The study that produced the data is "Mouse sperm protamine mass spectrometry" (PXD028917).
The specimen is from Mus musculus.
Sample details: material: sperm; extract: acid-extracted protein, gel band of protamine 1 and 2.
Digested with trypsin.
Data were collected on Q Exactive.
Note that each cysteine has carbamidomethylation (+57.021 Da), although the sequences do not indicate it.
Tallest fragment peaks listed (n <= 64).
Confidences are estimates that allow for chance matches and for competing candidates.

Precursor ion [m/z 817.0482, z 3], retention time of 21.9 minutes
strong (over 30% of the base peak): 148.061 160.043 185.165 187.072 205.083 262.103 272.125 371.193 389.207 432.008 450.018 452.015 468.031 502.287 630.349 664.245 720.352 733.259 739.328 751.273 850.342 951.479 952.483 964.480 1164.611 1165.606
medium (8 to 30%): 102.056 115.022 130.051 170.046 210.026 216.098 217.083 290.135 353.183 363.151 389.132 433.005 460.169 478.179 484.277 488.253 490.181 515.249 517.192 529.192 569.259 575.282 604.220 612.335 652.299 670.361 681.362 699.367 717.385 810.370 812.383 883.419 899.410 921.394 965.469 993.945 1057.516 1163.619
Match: STTVLQSPGGEVETAAAVSGEDTGGE 0.99
PTMs: none
Formula: C99H161N27O45
Calculated mass: 2448.1140 Da
Error: +3.6 ppm
Explained intensity: 53%
Bond coverage: 15 of 25
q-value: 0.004
Organism: Mus musculus
Neutral mass: 2448.123 Da
Assigned peaks:
148.06 → y1
205.08 → y2
371.19 → b4-H2O
389.21 → b4
751.27 → y8
630.35 → b6
262.10 → y3
664.25 → y7
272.13 → b3-H2O
187.07 → y2-H2O
502.29 → b5
733.26 → y8-H2O
850.34 → y9
102.06 → imm. E
363.15 → y4
130.05 → y1-H2O
699.37 → b7-H2O
612.34 → b6-H2O
484.28 → b5-H2O
389.13 → int(SGED)
478.18 → y5
569.26 → int(PGGEVE)
1057.52 → b11
717.39 → b7
216.10 → int(QS)
921.39 → y10
460.17 → y5-H2O
217.08 → int(DT)
290.14 → b3